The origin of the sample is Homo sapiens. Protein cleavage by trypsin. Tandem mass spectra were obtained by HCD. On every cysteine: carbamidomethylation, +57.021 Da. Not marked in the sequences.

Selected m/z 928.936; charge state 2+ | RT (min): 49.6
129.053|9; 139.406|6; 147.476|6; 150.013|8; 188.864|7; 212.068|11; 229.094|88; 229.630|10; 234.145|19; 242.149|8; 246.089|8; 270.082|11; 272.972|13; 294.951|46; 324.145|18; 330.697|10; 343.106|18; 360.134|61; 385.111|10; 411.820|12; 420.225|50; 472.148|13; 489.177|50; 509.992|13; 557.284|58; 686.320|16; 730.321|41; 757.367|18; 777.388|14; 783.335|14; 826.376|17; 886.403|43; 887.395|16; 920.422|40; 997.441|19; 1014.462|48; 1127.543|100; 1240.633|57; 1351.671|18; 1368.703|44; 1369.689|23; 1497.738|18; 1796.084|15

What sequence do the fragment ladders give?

The precursor appears at m/z 928.936 with charge 2+; its neutral mass is 1855.857 Da.

y series, reading in from the C-terminus, initial value water plus a proton (19.018):
y2 234.145: +215.127 = possibly K + S (order not shown)
y3 420.225: +186.080 = W
y4 557.284: +137.059 = H
y5 686.320: +129.036 = E
y6 757.367: +71.047 = A
y7 886.403: +129.036 = E
y8 1014.462: +128.059 = Q
y9 1127.543: +113.081 = L/I
y10 1240.633: +113.090 = L/I
y11 1368.703: +128.070 = Q
y12 1497.738: +129.035 = E
From: last y ion; to: whole peptide (MH+); difference: 359.13 = a gap that this step does not resolve

b series, reading in from the N-terminus, initial value a proton (1.007):
b2 229.094: +228.087 = possibly M + P, or N + N (order not shown)
b3 360.134: +131.040 = M
b4 489.177: +129.043 = E
b6 730.321: +241.144 = possibly L/I + Q (order not shown)

Putting the steps together: [gap 228.087]MEQLLQEAEHW[gap 215.127]. This is not a full sequence. Read L as L or I.

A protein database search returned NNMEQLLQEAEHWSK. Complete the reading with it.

228.087: NN, 228.086 by calculation
215.127: SK, 215.127 by calculation
The peptide's calculated mass is 1855.852 Da.

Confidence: near certain
Marked peaks: 234.15: y(2)+ | 420.23: y(3)+ | 557.28: y(4)+ | 686.32: y(5)+ | 757.37: y(6)+ | 886.40: y(7)+ | 1014.46: y(8)+ | 1127.54: y(9)+ | 1240.63: y(10)+ | 1368.70: y(11)+ | 1497.74: y(12)+ | 229.09: b(2)+ | 360.13: b(3)+ | 489.18: b(4)+ | 730.32: b(6)+ | 997.44: y(8)-NH3+ | 1351.67: y(11)-NH3+ | 212.07: b(2)-NH3+ | 343.11: b(3)-NH3+ | 472.15: b(4)-NH3+ | 826.38: b(7)-NH3+ | 920.42: precursor-NH3++ | 242.15: internal QL | 246.09: internal NM | 324.15: internal HW